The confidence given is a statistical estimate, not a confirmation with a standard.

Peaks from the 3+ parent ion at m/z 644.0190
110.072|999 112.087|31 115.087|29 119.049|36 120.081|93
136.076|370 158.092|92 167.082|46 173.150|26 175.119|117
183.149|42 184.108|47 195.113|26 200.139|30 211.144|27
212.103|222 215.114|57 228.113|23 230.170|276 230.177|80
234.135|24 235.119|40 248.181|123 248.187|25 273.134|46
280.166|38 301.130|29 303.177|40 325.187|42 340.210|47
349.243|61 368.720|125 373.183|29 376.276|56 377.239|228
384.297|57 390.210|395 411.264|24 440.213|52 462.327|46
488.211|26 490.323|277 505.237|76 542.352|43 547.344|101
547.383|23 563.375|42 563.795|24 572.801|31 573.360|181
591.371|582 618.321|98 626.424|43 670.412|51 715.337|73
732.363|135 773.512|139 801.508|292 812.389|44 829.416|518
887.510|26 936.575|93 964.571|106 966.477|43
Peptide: [TMT6plex]-FLTPIYHPNIDSAGR (confidence 99%)
Chemical formula: C86[13C]4H137N22[15N]O24
Calculated mass: 1929.0311 Da
Error: +2.1 ppm
Cleavages seen: 12 of 14
Species: Homo sapiens
Observed mass: 1929.035 Da
Residues whose order the peaks leave open: P4-I5, A13-G14
Interpreted peaks:
175.119 y1+
303.177 y3+
390.210 y4+
505.237 y5+
618.321 y6+
732.363 y7+
829.416 y8+
966.477 y9+
377.239 b1+
490.323 b2+
591.371 b3+
801.508 b5+
964.571 b6+
158.092 y1-NH3+
215.114 y2-NH3+
373.183 y4-NH3+
488.211 y5-NH3+
715.337 y7-NH3+
812.389 y8-NH3+
573.360 b3-H2O+
670.412 b4-H2O+
349.243 a1+
462.327 a2+
563.375 a3+
773.512 a5+
936.575 a6+
183.149 internal PI-CO
184.108 internal PN-CO
211.144 internal PI
212.103 internal PN
235.119 internal HP
273.134 internal YH-CO
301.130 internal YH
325.187 internal PNI
440.213 internal PNID
110.072 immonium H
112.087 immonium R-NH3
120.081 immonium F
136.076 immonium Y
230.170 whole tag

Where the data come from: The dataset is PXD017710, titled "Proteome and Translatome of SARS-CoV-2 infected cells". The sample originates from Homo sapiens. Experimental condition: run type: fraction series; material: cells; fraction: 6. For digestion, trypsin was used. Instrument: Q Exactive HF, HCD.